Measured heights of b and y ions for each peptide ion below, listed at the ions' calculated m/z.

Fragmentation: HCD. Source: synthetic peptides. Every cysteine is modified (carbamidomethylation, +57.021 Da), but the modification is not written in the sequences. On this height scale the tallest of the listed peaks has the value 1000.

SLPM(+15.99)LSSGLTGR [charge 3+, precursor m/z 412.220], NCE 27
175.119 : 442 [y1]
201.123 : 1000 [b2]
232.140 : 263 [y2]
333.188 : 600 [y3]
445.212 : 442 [b4]
503.294 : 326 [y5]
517.769 : 895 [y10++]
590.326 : 284 [y6]
677.358 : 358 [y7]
790.442 : 568 [y8]

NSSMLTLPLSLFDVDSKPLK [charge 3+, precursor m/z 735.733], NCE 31
147.113 : 90 [y1]
202.082 : 510 [b2]
260.197 : 40 [y2]
289.114 : 110 [b3]
357.250 : 290 [y3]
420.155 : 40 [b4]
485.345 : 40 [y4]
524.787 : 40 [y9++]
533.239 : 70 [b5]
572.377 : 190 [y5]
581.329 : 30 [y10++]
624.845 : 90 [y11++]
681.387 : 50 [y12++]
687.404 : 150 [y6]
729.914 : 1000 [y13++]
747.371 : 60 [b7]
786.472 : 350 [y7]
836.980 : 140 [y15++]
893.522 : 80 [y16++]
901.499 : 280 [y8]
1048.567 : 340 [y9]
1161.651 : 120 [y10]
1248.683 : 230 [y11]
1361.767 : 70 [y12]
1458.820 : 480 [y13]
1672.952 : 30 [y15]

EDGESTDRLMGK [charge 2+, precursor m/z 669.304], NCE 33
147.113 : 290 [y1]
204.134 : 670 [y2]
245.077 : 170 [b2]
302.098 : 170 [b3]
335.175 : 250 [y3]
431.141 : 40 [b4]
448.259 : 30 [y4]
454.237 : 210 [y8++]
518.758 : 30 [y9++]
547.269 : 600 [y10++]
604.360 : 290 [y5]
604.782 : 270 [y11++]
719.387 : 170 [y6]
820.435 : 380 [y7]
890.349 : 200 [b8]
907.467 : 1000 [y8]
1003.433 : 150 [b9]
1036.509 : 90 [y9]
1093.531 : 370 [y10]
1134.473 : 250 [b10]
1191.495 : 150 [b11]
1208.558 : 30 [y11]

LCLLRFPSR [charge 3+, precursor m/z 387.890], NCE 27
175.119 : 30 [y1]
274.122 : 50 [b2]
331.690 : 20 [y5++]
359.204 : 30 [y3]
388.232 : 100 [y6++]
444.774 : 530 [y7++]
506.272 : 30 [y4]
524.790 : 1000 [y8++]

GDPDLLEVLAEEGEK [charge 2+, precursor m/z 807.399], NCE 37
147.113 : 210 [y1]
173.056 : 60 [b2]
270.108 : 30 [b3]
276.155 : 110 [y2]
333.177 : 700 [y3]
385.135 : 180 [b4]
462.219 : 730 [y4]
498.219 : 520 [b5]
591.262 : 610 [y5]
611.304 : 210 [b6]
662.299 : 940 [y6]
740.346 : 110 [b7]
775.383 : 1000 [y7]
839.415 : 30 [b8]
874.452 : 710 [y8]
1003.494 : 990 [y9]
1116.578 : 760 [y10]
1229.662 : 180 [y11]
1344.689 : 140 [y12]

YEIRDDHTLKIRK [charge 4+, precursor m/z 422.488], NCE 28
147.113 : 140 [y1]
293.113 : 50 [b2]
299.199 : 20 [y7+++]
303.214 : 20 [y2]
329.242 : 10 [y5++]
337.542 : 40 [y8+++]
344.158 : 20 [b8+++]
379.766 : 70 [y6++]
416.298 : 100 [y3]
427.918 : 40 [y10+++]
448.295 : 90 [y7++]
465.209 : 30 [b7++]
465.612 : 600 [y11+++]
505.809 : 30 [y8++]
508.627 : 1000 [y12+++]
515.733 : 30 [b8++]
544.393 : 120 [y4]
563.322 : 20 [y9++]
657.477 : 60 [y5]
677.325 : 20 [b5]
758.525 : 20 [y6]

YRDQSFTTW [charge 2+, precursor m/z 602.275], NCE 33
205.097 : 1000 [y1]
306.145 : 660 [y2]
320.172 : 60 [b2]
325.648 : 20 [b5++]
407.193 : 20 [y3]
435.199 : 110 [b3]
449.706 : 50 [b7++]
563.257 : 90 [b4]
650.289 : 300 [b5]
769.352 : 420 [y6]
797.358 : 440 [b6]
898.405 : 440 [b7]
999.453 : 340 [b8]

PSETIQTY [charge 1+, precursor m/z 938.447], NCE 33
182.081 : 130 [y1]
185.092 : 230 [b2]
283.129 : 40 [y2]
314.135 : 430 [b3]
411.187 : 80 [y3]
415.182 : 1000 [b4]
524.271 : 10 [y4]
528.266 : 220 [b5]
656.325 : 160 [b6]
757.373 : 50 [b7]

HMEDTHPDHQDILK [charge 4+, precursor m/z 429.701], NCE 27
147.113 : 670 [y1]
260.197 : 250 [y2]
269.107 : 300 [b2]
308.687 : 70 [y5++]
367.479 : 130 [b9+++]
368.193 : 100 [y9+++]
373.281 : 120 [y3]
376.145 : 190 [b6++]
377.216 : 140 [y6++]
398.149 : 40 [b3]
401.875 : 490 [y10+++]
410.165 : 50 [b10+++]
434.730 : 60 [y7++]
448.507 : 790 [b11+++]
482.185 : 260 [b8++]
483.256 : 1000 [y8++]
486.202 : 240 [b12+++]
488.308 : 210 [y4]
513.176 : 840 [b4]
526.912 : 60 [y13+++]
550.714 : 240 [b9++]
551.786 : 50 [y9++]
614.224 : 240 [b5]
616.366 : 160 [y5]
659.823 : 60 [y11++]
672.257 : 540 [b11++]
724.344 : 90 [y12++]
728.799 : 130 [b12++]
751.283 : 80 [b6]
753.425 : 70 [y6]
868.452 : 40 [y7]
963.362 : 40 [b8]
965.505 : 40 [y8]

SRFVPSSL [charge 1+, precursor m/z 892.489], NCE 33
219.134 : 60 [y2]
244.140 : 290 [b2]
306.166 : 50 [y3]
391.209 : 210 [b3]
403.219 : 1000 [y4]
490.277 : 380 [b4]
502.287 : 100 [y5]
674.362 : 80 [b6]
761.394 : 150 [b7]

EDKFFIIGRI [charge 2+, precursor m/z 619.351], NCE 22
288.203 : 50 [y2]
345.224 : 500 [y3]
373.172 : 280 [b3]
458.309 : 550 [y4]
497.316 : 990 [y8++]
520.240 : 440 [b4]
553.803 : 570 [b9++]
554.829 : 540 [y9++]
571.393 : 600 [y5]
667.309 : 240 [b5]
718.461 : 1000 [y6]
780.393 : 130 [b6]
865.529 : 830 [y7]
893.477 : 120 [b7]

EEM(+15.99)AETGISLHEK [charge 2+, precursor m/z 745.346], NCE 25
147.113 : 219 [y1]
259.092 : 123 [b2]
276.155 : 110 [y2]
406.128 : 123 [b3]
413.214 : 219 [y3]
477.165 : 55 [b4]
606.208 : 82 [b5]
613.330 : 507 [y5]
616.303 : 479 [y11++]
680.824 : 96 [y12++]
764.277 : 96 [b7]
783.436 : 589 [y7]
884.484 : 1000 [y8]
1013.526 : 411 [y9]
1084.563 : 397 [y10]

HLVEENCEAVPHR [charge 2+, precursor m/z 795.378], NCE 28
175.119 : 120 [y1]
251.150 : 930 [b2]
312.178 : 30 [y2]
350.219 : 250 [b3]
409.231 : 1000 [y3]
479.261 : 110 [b4]
508.299 : 90 [y4]
579.336 : 90 [y5]
608.304 : 100 [b5]
670.307 : 30 [y11++]
708.379 : 40 [y6]
722.347 : 50 [b6]
726.849 : 100 [y12++]
868.409 : 80 [y7]
882.377 : 20 [b7]
982.452 : 170 [y8]
1011.420 : 80 [b8]
1082.457 : 130 [b9]
1111.495 : 180 [y9]
1181.526 : 530 [b10]
1240.537 : 420 [y10]
1339.606 : 900 [y11]
1415.637 : 40 [b12]
1452.690 : 120 [y12]